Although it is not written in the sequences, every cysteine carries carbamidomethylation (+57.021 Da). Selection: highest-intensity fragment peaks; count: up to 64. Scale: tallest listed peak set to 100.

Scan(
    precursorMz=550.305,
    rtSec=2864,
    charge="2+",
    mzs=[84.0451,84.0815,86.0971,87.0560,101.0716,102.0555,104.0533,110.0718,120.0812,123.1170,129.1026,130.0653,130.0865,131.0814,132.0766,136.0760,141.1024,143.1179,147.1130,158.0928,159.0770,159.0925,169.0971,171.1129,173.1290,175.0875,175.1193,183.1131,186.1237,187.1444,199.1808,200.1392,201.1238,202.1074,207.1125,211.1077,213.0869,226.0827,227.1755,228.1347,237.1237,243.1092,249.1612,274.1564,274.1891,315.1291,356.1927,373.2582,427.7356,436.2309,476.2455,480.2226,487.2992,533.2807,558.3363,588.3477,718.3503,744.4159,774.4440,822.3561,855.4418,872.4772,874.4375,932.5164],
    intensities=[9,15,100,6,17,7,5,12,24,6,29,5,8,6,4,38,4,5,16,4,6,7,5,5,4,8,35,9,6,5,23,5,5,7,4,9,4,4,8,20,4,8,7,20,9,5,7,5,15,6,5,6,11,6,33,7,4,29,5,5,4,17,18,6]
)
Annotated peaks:
| m/z | ion |
|---|---|
| 175.1193 | y1 +R |
| 274.1891 | y2 +V |
| 373.2582 | y3 +V |
| 487.2992 | y4 +N |
| 558.3363 | y5 +A |
| 744.4159 | y6 +W |
| 872.4772 | y7 +Q |
| 228.1347 | b2 +LN |
| 356.1927 | b3 +Q |
| 158.0928 | y1-NH3 |
| 855.4418 | y7-NH3 |
| 211.1077 | b2-NH3 |
| 200.1392 | a2 |
| 84.0451 | imm. Q-NH3 |
| 86.0971 | imm. L/I |
| 87.0560 | imm. N |
| 101.0716 | imm. Q |
| 159.0925 | imm. W |
Plausible peptides:
  LNQWANVVR: confident, 99%
Mods: none | Formula: C49H78N16O13 | Intensity explained: 44% | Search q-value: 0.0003 | Observed mass: 1098.595 Da | Stretches of unproven order: L1-N2

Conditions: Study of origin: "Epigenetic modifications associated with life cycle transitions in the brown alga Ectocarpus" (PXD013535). The sample was obtained from Ectocarpus siliculosus. Proteins were subjected to digestion with trypsin. Instrument used: Q Exactive HF-X. Fragmentation used: HCD.